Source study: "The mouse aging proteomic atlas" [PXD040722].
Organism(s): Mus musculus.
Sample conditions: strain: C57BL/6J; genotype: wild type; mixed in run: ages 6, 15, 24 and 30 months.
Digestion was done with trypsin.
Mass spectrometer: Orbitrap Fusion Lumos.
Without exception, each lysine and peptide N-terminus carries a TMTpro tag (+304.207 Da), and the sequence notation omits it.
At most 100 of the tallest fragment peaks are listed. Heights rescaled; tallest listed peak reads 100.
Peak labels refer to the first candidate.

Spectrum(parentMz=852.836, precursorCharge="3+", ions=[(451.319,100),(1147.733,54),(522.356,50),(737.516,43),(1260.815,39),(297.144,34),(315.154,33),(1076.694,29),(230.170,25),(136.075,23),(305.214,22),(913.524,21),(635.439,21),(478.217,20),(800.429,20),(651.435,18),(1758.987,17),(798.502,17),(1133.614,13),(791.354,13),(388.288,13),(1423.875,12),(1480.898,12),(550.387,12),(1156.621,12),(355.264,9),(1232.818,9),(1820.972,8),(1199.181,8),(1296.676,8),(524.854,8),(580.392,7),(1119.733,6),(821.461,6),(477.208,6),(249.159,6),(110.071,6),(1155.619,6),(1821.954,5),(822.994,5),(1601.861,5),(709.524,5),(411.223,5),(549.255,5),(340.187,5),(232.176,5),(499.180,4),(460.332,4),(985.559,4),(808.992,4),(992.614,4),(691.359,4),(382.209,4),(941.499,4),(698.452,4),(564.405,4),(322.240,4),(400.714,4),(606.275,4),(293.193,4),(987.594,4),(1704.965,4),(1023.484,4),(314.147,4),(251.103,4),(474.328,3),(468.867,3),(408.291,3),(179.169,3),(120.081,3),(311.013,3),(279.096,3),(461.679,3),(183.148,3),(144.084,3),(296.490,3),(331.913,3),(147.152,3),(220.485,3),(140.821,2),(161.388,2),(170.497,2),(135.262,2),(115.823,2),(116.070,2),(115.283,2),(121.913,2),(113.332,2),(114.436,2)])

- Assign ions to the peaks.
  y1 451.319
y2 522.356
y3 635.439
y4 798.502
y5 913.524
y7 1133.614
y8 1296.676
b1 737.516
b3 2+ 474.328
b4 1076.694
b5 1147.733
b6 1260.815
b7 1423.875
b8 1480.898
b10 1758.987
a1 709.524
a5 1119.733
a6 1232.818
internal-YD-CO 251.103
internal-YD 279.096
internal-PLE 340.187
internal-PLEA 411.223
internal-YGYD 499.180
Imm-Y 136.075
tag ion 305.214

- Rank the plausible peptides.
  KPLEALYGYDYLAK
Est. probability: 99%

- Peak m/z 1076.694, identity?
  The peak at m/z 1076.694 is the ion b4, which here means the first 4 residues (KPLE), charge 1+.

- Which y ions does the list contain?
  y1, y2, y3, y4, y5, y7 and y8.

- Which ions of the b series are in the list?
  b1, b3, b4, b5, b6, b7, b8 and b10.